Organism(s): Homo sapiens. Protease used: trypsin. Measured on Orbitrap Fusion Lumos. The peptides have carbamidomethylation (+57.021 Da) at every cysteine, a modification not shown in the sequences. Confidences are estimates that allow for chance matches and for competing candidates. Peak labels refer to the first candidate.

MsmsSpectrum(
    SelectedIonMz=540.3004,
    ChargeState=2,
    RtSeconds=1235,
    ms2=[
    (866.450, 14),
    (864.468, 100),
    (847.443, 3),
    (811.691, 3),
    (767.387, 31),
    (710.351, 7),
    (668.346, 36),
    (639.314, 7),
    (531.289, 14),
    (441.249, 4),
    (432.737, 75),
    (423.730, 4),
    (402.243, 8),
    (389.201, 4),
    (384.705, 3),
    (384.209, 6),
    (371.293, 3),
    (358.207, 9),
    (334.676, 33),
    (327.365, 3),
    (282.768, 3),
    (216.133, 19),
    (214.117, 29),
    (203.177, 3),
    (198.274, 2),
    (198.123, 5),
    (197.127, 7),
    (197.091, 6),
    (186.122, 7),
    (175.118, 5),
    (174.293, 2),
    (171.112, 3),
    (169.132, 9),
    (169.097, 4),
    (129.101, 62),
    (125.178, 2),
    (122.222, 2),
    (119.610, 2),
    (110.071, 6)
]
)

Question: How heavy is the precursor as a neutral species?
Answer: Evaluating 2 × (m/z − 1.00728) gives 1078.586 Da.

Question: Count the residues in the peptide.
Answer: Length: 9 residues.

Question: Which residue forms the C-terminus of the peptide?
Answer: Arginine, i.e. R.

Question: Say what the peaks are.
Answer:
- 175.12: y1 +R
- 402.24: y3 +LN
- 531.29: y4 +E
- 668.35: y5 +H
- 334.68: y5^2
- 384.21: y6^2 +V
- 864.47: y7 +P
- 432.74: y7^2
- 216.13: b2 +SK
- 847.44: y7-NH3
- 423.73: y7-H2O^2
- 198.12: b2-H2O
- 169.13: internal PV-CO
- 197.13: internal PV
- 110.07: immonium H

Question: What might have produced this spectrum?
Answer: SKPVHELNR
ID confidence: 99%

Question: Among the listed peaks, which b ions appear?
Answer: b2.

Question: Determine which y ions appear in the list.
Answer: y1, y3, y4, y5, y6 and y7.